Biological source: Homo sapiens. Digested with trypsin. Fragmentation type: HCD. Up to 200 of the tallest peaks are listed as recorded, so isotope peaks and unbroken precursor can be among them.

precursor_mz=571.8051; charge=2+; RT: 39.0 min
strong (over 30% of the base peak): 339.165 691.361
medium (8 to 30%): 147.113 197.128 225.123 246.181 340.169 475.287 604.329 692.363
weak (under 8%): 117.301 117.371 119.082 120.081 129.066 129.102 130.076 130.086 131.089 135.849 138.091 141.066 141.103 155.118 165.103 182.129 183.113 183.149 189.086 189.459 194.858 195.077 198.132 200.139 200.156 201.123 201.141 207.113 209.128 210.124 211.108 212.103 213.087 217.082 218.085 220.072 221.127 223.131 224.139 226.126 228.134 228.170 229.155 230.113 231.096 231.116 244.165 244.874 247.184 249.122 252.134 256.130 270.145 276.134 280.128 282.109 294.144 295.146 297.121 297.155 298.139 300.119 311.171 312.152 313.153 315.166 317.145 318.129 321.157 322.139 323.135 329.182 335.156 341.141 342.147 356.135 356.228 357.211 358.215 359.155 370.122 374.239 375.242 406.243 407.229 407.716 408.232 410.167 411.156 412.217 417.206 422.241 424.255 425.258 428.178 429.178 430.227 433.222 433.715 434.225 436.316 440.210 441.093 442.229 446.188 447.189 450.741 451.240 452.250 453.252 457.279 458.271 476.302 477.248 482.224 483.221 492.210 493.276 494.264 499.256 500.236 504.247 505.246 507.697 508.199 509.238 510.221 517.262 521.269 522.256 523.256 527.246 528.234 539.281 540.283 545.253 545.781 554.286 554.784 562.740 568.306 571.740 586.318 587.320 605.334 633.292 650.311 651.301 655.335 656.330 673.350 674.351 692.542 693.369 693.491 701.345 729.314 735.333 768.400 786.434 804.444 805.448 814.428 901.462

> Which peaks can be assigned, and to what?
ion	m/z
y1-H2O	129.102
y1-NH3	130.086
y1-NH3+i	131.089
y1	147.113
int. LS-H2O	183.113
int. SE-CO	189.086
a2	197.128
a2+i	198.132
int. LN-CO	200.139
int. LS	201.123
int. LN-CO+i	201.141
b2-H2O	207.113
int. TQ-H2O	212.103
int. ET-H2O	213.087
int. SE	217.082
int. SE+i	218.085
b2	225.123
b2+i	226.126
int. LN	228.134
y2-H2O	228.170
y2-NH3	229.155
int. TQ	230.113
int. ET	231.096
int. TQ+i	231.116
y2	246.181
y2+i	247.184
int. NLS-H2O	297.155
int. SET-H2O	300.119
a3	311.171
int. NLS	315.166
int. SET	318.129
b3-H2O	321.157
b3-NH3	322.139
int. TQV	329.182
b3	339.165
b3+i	340.169
y3-H2O	356.228
y3-NH3	357.211
y3-NH3+i	358.215
int. ETQ	359.155
y3	374.239
y3+i	375.242
a4	424.255
a4+i	425.258
int. SETQ	446.188
int. SETQ+i	447.189
y8-H2O²⁺	450.741
y8-H2O²⁺+i	451.240
b4	452.250
b4+i	453.252
y4-H2O	457.279
y4	475.287
b5-H2O	521.269
b5-NH3	522.256
b5-NH3+i	523.256
b5	539.281
b5+i	540.283
y5-H2O	586.318
y5-H2O+i	587.320
y5	604.329
y5+i	605.334
b6-H2O	650.311
b6-NH3	651.301
y6-H2O	673.350
y6-H2O+i	674.351
y6	691.361
y6+i	692.363
y6+2i	693.369
y7-H2O	786.434
y7	804.444
y7+i	805.448
y8-NH3	901.462

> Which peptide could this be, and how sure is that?
[-17.0265]-QLNLSETQVK
Confidence: high
Alternative assignments: none

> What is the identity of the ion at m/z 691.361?
That peak, m/z 691.361, is y6: the last 6 residues (SETQVK), charge 1+.